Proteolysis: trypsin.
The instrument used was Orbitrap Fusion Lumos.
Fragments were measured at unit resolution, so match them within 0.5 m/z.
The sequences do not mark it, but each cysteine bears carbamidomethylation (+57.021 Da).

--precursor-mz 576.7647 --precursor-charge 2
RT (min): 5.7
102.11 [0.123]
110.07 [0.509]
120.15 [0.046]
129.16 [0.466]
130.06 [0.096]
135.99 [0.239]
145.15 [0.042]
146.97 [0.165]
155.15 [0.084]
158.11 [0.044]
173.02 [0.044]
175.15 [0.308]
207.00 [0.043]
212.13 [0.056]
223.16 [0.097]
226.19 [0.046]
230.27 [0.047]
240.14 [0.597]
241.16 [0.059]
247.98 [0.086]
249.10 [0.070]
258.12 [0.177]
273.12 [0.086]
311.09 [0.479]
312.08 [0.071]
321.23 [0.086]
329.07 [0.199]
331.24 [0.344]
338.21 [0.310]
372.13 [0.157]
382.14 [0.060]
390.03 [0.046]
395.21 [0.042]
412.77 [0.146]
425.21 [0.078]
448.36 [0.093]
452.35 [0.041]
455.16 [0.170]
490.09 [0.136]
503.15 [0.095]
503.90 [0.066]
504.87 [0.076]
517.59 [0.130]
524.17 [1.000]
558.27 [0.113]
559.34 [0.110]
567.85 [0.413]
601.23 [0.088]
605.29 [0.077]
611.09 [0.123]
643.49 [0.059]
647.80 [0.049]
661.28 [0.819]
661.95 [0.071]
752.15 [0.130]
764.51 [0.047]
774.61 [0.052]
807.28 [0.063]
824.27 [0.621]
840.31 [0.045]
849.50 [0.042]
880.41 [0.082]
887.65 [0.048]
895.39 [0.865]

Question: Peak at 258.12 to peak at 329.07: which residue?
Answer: A gap of 70.95 fits alanine (A), residue mass 71.04.

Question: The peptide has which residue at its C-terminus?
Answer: R (arginine).

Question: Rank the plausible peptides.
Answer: EQAYHWYR
Match probability: 99%

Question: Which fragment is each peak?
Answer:
102.11 → a1
110.07 → imm(H)
135.99 → imm(Y)
158.11 → y1-NH3
175.15 → y1
240.14 → b2-H2O
258.12 → b2
311.09 → b3-H2O
329.07 → b3
331.24 → y4²⁺
338.21 → y2
412.77 → y5²⁺
448.36 → y6²⁺
524.17 → y3
567.85 → p-H2O²⁺
601.23 → a5
661.28 → y4
807.28 → y5-NH3
824.27 → y5
895.39 → y6